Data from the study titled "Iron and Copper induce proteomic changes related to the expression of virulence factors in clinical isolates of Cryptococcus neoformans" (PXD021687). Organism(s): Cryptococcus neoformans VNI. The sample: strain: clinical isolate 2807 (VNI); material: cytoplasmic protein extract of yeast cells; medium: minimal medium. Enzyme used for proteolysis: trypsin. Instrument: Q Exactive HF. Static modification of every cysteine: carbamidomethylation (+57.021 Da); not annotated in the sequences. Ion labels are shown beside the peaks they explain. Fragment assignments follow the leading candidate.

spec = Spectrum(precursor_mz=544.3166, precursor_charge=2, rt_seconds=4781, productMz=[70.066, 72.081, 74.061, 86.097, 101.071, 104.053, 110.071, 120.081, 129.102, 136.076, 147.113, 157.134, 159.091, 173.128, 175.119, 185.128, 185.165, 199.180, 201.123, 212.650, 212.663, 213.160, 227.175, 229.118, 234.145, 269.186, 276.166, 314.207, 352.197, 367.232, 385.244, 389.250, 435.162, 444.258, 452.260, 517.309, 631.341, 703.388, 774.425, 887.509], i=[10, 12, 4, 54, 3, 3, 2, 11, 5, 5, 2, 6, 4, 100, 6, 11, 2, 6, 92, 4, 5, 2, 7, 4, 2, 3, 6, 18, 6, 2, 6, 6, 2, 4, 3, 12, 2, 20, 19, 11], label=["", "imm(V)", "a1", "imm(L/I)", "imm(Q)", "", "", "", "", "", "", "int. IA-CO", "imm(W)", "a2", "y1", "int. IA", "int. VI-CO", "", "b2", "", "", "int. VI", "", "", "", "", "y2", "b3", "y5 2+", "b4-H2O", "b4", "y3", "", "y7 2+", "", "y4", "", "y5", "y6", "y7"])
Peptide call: TVIAWQLTR
How sure: confident
Could also be: none
PTMs: none
Chemical formula: C50H82N14O13
Calculated monoisotopic mass: 1086.6186 Da
Intensity explained: 84%
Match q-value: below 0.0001
Organism: Cryptococcus neoformans